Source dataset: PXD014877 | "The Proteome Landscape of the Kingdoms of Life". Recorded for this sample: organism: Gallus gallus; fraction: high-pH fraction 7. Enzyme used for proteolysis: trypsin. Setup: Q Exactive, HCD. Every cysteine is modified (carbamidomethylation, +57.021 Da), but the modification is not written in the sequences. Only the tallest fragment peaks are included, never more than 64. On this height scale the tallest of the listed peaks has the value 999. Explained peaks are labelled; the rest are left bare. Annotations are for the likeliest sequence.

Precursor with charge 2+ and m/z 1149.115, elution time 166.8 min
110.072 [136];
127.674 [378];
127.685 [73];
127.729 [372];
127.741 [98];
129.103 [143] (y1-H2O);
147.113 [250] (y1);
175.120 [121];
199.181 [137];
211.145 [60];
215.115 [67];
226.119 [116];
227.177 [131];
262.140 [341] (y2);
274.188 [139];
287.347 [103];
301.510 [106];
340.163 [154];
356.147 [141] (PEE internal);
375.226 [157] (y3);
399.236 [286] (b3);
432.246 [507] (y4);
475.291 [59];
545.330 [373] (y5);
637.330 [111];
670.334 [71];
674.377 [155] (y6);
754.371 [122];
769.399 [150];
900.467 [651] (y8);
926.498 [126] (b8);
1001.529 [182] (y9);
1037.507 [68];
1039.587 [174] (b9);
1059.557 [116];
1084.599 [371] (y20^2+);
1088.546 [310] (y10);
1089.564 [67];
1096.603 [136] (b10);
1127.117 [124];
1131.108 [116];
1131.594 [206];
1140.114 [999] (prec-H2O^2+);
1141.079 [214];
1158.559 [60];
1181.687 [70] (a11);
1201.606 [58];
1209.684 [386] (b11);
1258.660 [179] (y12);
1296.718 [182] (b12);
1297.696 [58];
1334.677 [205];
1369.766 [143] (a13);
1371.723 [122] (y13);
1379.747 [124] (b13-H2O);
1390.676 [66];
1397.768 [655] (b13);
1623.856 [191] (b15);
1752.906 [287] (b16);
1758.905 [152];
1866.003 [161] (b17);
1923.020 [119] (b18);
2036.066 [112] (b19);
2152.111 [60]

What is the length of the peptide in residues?
Residue count: 21.

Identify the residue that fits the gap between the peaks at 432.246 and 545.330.
Delta = 113.084; match: leucine or isoleucine (L/I) (residue mass 113.084).

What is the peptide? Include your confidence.
ELRPTLSELGISTPEELGLDK
Probability: 99%

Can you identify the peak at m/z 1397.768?
m/z 1397.768 is b13: the first 13 residues (ELRPTLSELGIST), charge 1+.